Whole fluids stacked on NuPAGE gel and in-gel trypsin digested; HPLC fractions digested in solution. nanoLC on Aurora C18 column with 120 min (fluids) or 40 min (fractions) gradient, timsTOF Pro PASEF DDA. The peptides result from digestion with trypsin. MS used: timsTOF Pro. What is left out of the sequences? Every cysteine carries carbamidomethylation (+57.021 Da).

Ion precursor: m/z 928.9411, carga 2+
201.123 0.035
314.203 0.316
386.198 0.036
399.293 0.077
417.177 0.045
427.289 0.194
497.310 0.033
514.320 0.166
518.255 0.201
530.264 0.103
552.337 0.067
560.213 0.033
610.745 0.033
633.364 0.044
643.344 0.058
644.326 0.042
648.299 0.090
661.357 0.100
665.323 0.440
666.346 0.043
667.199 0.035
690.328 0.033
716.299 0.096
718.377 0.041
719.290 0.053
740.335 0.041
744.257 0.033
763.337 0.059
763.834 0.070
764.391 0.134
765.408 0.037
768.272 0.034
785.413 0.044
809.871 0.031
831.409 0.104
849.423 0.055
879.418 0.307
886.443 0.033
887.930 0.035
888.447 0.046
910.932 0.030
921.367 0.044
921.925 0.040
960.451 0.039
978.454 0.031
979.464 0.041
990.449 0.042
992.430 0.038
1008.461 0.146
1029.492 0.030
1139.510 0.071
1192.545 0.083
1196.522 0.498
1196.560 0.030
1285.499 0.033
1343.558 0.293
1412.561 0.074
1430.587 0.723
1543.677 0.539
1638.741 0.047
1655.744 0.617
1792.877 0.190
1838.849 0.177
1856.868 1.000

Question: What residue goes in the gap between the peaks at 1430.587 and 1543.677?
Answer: The step is 113.090; leucine or isoleucine (L/I) has residue mass 113.084 and matches it.

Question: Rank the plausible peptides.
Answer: SLLISM[Oxidation]GMEDVFNEQK
Match probability: 99%

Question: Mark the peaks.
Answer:
201.123 → b2
314.203 → b3
386.198 → y3-H2O
399.293 → a4
427.289 → b4
514.320 → b5
518.255 → y4
633.364 → a6
643.344 → b6-H2O
648.299 → y5-NH3
661.357 → b6
665.323 → y5
718.377 → b7
763.337 → y13-H2O 2+
763.834 → y13-NH3 2+
764.391 → y6
831.409 → b8-H2O
849.423 → b8
879.418 → y7
960.451 → b9-H2O
978.454 → b9
990.449 → y8-H2O
1008.461 → y8
1029.492 → b10-CH4SO
1139.510 → y9
1192.545 → b11
1196.522 → y10
1343.558 → y11
1412.561 → y12-H2O
1430.587 → y12
1543.677 → y13
1638.741 → y14-H2O
1856.868 → precursor

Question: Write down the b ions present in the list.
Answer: b2, b3, b4, b5, b6, b7, b8, b9 and b11.

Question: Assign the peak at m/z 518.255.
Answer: m/z 518.255 is due to y4, that is, the last 4 residues (NEQK), charge 1+.

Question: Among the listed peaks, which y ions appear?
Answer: y4, y5, y6, y7, y8, y9, y10, y11, y12 and y13.

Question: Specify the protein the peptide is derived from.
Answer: Serpin B6 (LOC113082460, A0A6P6NLE5, Carassius auratus), residues 344 to 359 (not unique: other genes encoding it, 4).